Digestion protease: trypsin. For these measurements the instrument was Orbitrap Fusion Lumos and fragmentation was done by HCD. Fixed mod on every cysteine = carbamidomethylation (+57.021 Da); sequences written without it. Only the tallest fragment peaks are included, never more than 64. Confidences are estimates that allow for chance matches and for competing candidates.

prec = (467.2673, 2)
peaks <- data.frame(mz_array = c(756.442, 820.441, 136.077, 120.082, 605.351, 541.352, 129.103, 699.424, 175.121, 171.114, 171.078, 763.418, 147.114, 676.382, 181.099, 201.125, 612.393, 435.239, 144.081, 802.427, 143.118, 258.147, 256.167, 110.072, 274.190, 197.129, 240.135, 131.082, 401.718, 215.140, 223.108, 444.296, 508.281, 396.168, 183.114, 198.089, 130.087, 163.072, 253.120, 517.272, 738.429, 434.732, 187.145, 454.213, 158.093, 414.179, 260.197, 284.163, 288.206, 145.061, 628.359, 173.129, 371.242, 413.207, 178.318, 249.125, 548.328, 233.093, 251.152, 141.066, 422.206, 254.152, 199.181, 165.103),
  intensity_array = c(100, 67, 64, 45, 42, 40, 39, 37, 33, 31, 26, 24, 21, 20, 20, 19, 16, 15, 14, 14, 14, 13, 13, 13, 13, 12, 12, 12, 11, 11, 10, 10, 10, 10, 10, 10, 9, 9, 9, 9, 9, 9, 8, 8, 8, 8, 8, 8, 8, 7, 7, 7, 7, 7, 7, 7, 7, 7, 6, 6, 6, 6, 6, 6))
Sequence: IGSAGIM[+15.9949]LR
P(correct): 99%
Mass error: +9.3 ppm
Backbone bonds with an ion: 8 of 8
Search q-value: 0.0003
Neutral mass: 932.520 Da
Residues whose order the peaks leave open: none
Fragment matches: a2 at 143.118 | y1-NH3 at 158.093 | b2 at 171.114 | y1 at 175.121 | b3-H2O at 240.135 | b3 at 258.147 | y2 at 288.206 | y3-CH4SO at 371.242 | y8-H2O 2+ at 401.718 | y3 at 435.239 | y5-CH4SO at 541.352 | y4 at 548.328 | y5 at 605.351 | y6 at 676.382 | y7-CH4SO at 699.424 | y8-CH4SO at 756.442 | y7 at 763.418 | y8-H2O at 802.427 | y8 at 820.441